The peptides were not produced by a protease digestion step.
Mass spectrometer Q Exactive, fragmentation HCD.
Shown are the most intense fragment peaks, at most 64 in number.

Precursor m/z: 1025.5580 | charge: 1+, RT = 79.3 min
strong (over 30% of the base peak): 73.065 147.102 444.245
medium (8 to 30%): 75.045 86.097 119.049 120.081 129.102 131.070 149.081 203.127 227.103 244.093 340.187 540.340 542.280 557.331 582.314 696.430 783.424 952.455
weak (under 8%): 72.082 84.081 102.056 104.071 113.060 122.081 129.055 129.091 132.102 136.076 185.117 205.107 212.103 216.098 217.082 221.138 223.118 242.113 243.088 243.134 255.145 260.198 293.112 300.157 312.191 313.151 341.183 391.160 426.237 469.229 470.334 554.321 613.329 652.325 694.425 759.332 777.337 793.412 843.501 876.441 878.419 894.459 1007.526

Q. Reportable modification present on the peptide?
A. Negative.

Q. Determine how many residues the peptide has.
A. It has 10 residues.

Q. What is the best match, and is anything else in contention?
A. LEPELPGSAL (prob. 90%)

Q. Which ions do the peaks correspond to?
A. 132.102 -> y1 | 444.245 -> y5 | 557.331 -> y6 | 783.424 -> y8 | 243.134 -> b2 | 340.187 -> b3 | 469.229 -> b4 | 582.314 -> b5 | 894.459 -> b9 | 426.237 -> y5-H2O | 876.441 -> b9-H2O | 312.191 -> a3 | 554.321 -> a5 | 216.098 -> internal GSA | 242.113 -> internal PGS | 313.151 -> internal PGSA | 86.097 -> imm(L/I) | 102.056 -> imm(E)

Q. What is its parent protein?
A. ADP-dependent glucokinase (ADPGK, Q9BRR6), residues 23 to 32.

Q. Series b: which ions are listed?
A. b2, b3, b4, b5 and b9.